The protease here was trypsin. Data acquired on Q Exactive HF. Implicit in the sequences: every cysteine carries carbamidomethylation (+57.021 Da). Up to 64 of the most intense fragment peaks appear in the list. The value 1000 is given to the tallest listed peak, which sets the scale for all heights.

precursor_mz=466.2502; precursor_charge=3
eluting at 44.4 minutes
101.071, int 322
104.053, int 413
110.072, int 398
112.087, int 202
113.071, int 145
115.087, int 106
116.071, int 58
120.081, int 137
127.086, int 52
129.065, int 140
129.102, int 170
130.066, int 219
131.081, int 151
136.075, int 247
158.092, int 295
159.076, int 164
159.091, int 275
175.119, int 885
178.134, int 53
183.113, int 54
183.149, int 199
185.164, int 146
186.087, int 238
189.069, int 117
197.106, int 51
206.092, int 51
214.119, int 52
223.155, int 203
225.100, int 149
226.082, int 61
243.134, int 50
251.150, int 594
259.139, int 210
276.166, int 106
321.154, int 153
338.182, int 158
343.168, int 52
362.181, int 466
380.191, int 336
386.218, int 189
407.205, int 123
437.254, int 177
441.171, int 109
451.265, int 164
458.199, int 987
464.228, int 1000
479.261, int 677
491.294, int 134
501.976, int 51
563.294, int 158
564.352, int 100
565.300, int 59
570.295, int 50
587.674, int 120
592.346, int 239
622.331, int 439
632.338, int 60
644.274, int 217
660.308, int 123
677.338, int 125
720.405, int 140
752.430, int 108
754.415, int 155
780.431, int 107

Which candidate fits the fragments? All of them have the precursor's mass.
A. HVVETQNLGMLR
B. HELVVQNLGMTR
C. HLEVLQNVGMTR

C, that is, HLEVLQNVGMTR. Count the b and y ions that match: 1 for A, 6 for B and 11 for C.

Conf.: 0.99
Peak assignments:
464.228  y4
175.119  y1
479.261  b4
251.150  b2
362.181  b3-18
104.053  immonium M
110.072  immonium H
380.191  b3
101.071  immonium Q
158.092  y1-17
592.346  b5
259.139  y2-17
223.155  a2
112.087  immonium R-17
451.265  a4
563.294  y5
720.405  b6
677.338  y6
660.308  y6-17
407.205  y3
189.069  internal-GM
276.166  y2
564.352  a5
214.119  internal-NV
243.134  internal-LE